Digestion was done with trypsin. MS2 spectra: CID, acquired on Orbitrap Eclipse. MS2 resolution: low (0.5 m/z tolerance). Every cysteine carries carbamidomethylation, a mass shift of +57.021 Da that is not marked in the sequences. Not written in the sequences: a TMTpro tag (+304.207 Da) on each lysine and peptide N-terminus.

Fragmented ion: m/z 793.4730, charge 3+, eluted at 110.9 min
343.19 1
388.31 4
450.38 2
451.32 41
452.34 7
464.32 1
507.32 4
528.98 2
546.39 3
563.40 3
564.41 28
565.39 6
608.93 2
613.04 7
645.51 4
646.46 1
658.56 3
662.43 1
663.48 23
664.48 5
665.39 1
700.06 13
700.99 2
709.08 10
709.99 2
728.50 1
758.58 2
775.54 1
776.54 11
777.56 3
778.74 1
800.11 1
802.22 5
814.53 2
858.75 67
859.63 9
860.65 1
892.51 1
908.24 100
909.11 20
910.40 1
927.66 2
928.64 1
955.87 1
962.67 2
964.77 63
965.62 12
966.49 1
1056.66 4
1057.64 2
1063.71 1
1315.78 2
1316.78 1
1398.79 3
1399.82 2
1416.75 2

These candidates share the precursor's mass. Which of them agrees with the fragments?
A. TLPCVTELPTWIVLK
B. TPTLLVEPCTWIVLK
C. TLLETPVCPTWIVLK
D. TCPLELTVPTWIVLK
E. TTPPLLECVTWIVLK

(E)

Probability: 0.99
Peaks accounted for:
y(1): 451.32
y(1) iso1: 452.34
b(2): 507.32
b(7)++: 528.98
y(2)-H2O: 546.39
y(2): 564.41
y(2) iso1: 565.39
b(8)++: 608.93
y(3)-H2O: 645.51
y(3)-H2O iso1: 646.46
b(9)++: 658.56
y(3): 663.48
y(3) iso1: 664.48
b(10)-H2O++: 700.06
b(10)++: 709.08
y(4)-H2O: 758.58
y(4): 776.54
y(4) iso1: 777.56
b(11)++: 802.22
b(5): 814.53
b(12)++: 858.75
b(13)++: 908.24
b(6): 927.66
b(6) iso1: 928.64
y(5): 962.67
b(14)++: 964.77
b(7): 1056.66
b(7) iso1: 1057.64
b(9): 1315.78
b(9) iso1: 1316.78
b(10)-H2O: 1398.79
b(10)-H2O iso1: 1399.82
b(10): 1416.75